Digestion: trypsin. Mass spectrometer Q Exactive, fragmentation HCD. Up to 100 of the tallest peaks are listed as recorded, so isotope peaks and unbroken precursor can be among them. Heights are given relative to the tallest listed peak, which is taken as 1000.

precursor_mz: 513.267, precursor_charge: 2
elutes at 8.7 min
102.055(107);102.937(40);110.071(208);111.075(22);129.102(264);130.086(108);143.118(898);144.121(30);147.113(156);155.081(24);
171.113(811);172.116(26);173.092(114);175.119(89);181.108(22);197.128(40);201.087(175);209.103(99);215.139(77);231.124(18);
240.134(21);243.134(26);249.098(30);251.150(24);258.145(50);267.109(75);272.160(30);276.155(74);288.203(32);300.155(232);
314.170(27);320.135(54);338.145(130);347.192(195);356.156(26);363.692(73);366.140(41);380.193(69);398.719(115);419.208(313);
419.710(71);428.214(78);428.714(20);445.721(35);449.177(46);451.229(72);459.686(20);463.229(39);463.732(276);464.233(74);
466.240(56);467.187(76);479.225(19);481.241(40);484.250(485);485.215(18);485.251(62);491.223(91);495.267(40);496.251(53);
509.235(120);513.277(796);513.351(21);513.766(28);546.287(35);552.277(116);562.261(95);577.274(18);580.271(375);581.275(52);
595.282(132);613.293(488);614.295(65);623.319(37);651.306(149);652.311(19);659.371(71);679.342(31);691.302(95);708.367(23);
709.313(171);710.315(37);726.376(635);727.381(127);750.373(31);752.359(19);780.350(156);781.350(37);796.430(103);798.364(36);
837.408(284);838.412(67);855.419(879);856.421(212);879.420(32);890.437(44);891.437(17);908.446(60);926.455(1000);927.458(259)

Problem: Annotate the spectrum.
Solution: 102.06 -> imm. E; 110.07 -> imm. H; 111.08 -> imm. H 13C; 129.10 -> y1-H2O; 130.09 -> y1-NH3; 143.12 -> a2; 144.12 -> a2 13C; 147.11 -> y1; 171.11 -> b2; 172.12 -> b2 13C; 173.09 -> int AE-CO; 181.11 -> int HA-CO; 201.09 -> int AE; 209.10 -> int HA; 215.14 -> int EI-CO; 243.13 -> int EI; 249.10 -> int EH-H2O; 258.15 -> y2-H2O; 267.11 -> int EH; 272.16 -> a3; 276.16 -> y2; 300.16 -> b3; 314.17 -> int AEI; 320.14 -> int EHA-H2O; 338.15 -> int EHA; 347.19 -> y3; 363.69 -> y6++; 380.19 -> int IEH; 419.21 -> y7-H2O++; 419.71 -> y7-H2O++ 13C; 428.21 -> y7++; 428.71 -> y7++ 13C; 451.23 -> int IEHA; 463.73 -> y8++; 464.23 -> y8++ 13C; 466.24 -> y4-H2O; 467.19 -> int EHAE; 484.25 -> y4; 485.25 -> y4 13C; 509.24 -> int EIEH; 595.28 -> y5-H2O; 613.29 -> y5; 614.30 -> y5 13C; 679.34 -> b6; 708.37 -> y6-H2O; 726.38 -> y6; 727.38 -> y6 13C; 750.37 -> b7; 837.41 -> y7-H2O; 838.41 -> y7-H2O 13C; 855.42 -> y7; 856.42 -> y7 13C; 879.42 -> b8; 908.45 -> y8-H2O; 926.46 -> y8; 927.46 -> y8 13C

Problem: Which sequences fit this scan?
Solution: VAEIEHAEK
Estimated confidence: 99%
Other possibilities: none close